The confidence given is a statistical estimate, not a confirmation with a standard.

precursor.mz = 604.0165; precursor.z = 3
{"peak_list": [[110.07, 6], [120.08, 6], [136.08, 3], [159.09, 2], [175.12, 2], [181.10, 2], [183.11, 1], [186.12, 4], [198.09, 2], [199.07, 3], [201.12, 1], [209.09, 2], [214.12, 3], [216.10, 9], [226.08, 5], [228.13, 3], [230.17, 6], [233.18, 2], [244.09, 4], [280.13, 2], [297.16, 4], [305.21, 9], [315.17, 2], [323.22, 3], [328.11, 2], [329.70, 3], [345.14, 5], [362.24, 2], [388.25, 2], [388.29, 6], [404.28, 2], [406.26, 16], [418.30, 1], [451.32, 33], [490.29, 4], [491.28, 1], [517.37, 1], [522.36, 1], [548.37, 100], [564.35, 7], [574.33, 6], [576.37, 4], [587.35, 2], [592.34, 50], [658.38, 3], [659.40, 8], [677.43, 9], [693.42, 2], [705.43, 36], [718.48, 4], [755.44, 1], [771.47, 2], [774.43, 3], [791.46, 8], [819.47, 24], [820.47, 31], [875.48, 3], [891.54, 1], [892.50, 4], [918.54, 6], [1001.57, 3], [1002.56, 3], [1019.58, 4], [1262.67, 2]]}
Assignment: [+304.2071]-TWINVTNEPK[+304.2071]
Probability correct: 0.99
Mods: a TMTpro tag on the N-terminus and a TMTpro tag on K10 | Chemical formula: C70[13C]14H134N16[15N]4O23 | Error: -0.3 ppm | Explained intensity: 77% | Cleavages seen: 8 of 9 | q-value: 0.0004 | Protein match: Titin (TTN, A0A9F5I8Y1) | Location: 15558-15567 | Protein's organism: Python bivittatus | Neutral mass: 1809.028 Da
Peak assignments:
y2: 548.37
b2: 592.34
b3: 705.43
y1: 451.32
b4: 819.47
b1: 406.26
a3: 677.43
cleaved tag: 305.21
TN internal: 216.10
y4: 791.46
y3-18: 659.40
a2: 564.35
b5: 918.54
b2-18: 574.33
NE-18 internal: 226.08
TNE internal: 345.14
y5: 892.50
b6: 1019.58
NE internal: 244.09
NV-28 internal: 186.12
NVT-18 internal: 297.16
IN internal: 228.13
y5-17: 875.48
NV internal: 214.12
b6-17: 1002.56
y4-17: 774.43
b6-18: 1001.57
Imm-W: 159.09
TN-18 internal: 198.09
b8: 1262.67
NVT internal: 315.17
VT-18 internal: 183.11
VT internal: 201.12

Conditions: Organism(s): Python bivittatus. The sample: material: heart ventricle tissue; mixed: pooled feeding timepoints (TMT multiplex). Digestion of the proteins employed trypsin. Source instrument: Q Exactive HF-X. Processing: isotope clusters collapsed and converted to charge 1; other peaks left as measured.